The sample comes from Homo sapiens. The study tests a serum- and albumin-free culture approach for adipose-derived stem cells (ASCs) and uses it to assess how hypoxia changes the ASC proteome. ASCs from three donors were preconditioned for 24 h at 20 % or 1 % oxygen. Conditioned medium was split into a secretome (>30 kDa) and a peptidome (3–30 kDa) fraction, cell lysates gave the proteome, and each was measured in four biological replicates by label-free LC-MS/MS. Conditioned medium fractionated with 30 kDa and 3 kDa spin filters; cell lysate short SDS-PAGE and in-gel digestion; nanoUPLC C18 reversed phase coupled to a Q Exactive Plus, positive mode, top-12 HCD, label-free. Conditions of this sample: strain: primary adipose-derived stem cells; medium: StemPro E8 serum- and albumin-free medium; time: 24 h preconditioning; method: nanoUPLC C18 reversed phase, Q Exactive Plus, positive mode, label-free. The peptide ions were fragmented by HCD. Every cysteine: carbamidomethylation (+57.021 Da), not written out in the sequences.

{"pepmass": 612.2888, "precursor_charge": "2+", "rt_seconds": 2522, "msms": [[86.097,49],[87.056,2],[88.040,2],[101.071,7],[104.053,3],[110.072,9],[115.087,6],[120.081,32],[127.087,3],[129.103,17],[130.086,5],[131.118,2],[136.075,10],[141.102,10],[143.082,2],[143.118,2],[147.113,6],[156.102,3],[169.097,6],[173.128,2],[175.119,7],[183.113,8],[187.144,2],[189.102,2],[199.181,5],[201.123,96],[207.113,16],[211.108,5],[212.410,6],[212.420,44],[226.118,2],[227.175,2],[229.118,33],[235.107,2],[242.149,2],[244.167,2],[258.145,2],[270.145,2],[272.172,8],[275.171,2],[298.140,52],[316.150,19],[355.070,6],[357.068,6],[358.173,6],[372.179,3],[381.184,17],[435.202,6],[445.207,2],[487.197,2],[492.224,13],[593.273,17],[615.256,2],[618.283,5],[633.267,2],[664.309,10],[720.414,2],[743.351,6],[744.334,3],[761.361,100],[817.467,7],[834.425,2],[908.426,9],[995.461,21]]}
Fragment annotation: 86.097 is Imm-L/I, 88.040 is a1, 101.071 is Imm-Q, 120.081 is Imm-F, 129.103 is y1-18, 130.086 is y1-17, 141.102 is internal PA-28, 147.113 is y1, 169.097 is internal PA, 201.123 is a2, 207.113 is internal SF-28, 211.108 is b2-18, 229.118 is b2, 235.107 is internal SF, 258.145 is y2-17, 270.145 is internal PAT, 275.171 is y2, 298.140 is b3-18, 316.150 is b3, 372.179 is y7-18^2, 381.184 is y7^2, 435.202 is y3, 445.207 is b4-18, 487.197 is internal PATGC, 492.224 is y4, 593.273 is y5, 615.256 is internal PATGCQ, 664.309 is y6, 743.351 is y7-18, 744.334 is y7-17, 761.361 is y7, 908.426 is y8, 995.461 is y9
Call: N[Deamidated]ISFPATGCQK
Reliability: very high
Other contenders: none close
Modified residues: deamidation on N1
Formula: C52H82N14O18S
Bond coverage: 9 of 10
Protein: Small ribosomal subunit protein eS6 (RPS6, P62753)
Observed mass: 1222.563 Da